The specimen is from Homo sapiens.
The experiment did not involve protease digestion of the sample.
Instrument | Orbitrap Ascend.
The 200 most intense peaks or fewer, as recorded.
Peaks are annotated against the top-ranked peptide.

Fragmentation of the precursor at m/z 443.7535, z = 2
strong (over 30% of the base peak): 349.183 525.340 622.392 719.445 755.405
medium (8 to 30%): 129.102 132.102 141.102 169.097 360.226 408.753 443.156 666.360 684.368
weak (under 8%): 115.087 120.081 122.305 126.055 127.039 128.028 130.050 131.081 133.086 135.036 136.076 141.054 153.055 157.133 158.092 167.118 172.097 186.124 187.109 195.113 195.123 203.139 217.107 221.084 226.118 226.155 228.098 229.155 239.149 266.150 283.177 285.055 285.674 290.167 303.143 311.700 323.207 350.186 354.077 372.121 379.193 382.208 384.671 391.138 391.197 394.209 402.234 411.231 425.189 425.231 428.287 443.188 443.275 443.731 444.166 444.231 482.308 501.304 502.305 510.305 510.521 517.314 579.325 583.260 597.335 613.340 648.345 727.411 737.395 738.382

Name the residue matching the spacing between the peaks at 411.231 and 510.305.
For a gap of 99.074, the match is valine (V), with residue mass 99.068.

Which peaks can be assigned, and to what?
132.102 [y1 +L], 203.139 [y2 +A], 290.167 [y3 +S], 186.124 [b2 +KG], 283.177 [b3 +P], 411.231 [b4 +Q], 510.305 [b5 +V], 597.335 [b6 +S], 684.368 [b7 +S], 755.405 [b8 +A], 169.097 [b2-NH3], 266.150 [b3-NH3], 394.209 [b4-NH3], 579.325 [b6-H2O], 666.360 [b7-H2O], 737.395 [b8-H2O], 738.382 [b8-NH3], 482.308 [a5], 727.411 [a8], 382.208 [internal GPQV]

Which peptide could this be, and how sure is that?
KGPQVSSAL
Match probability: 99%
Also possible: n/a
Apparently also in the isolation window: APPPPPKAL/2 at m/z 444.27, with 428.287 [y4], 525.340 [y5], 622.392 [y6], 719.445 [y7]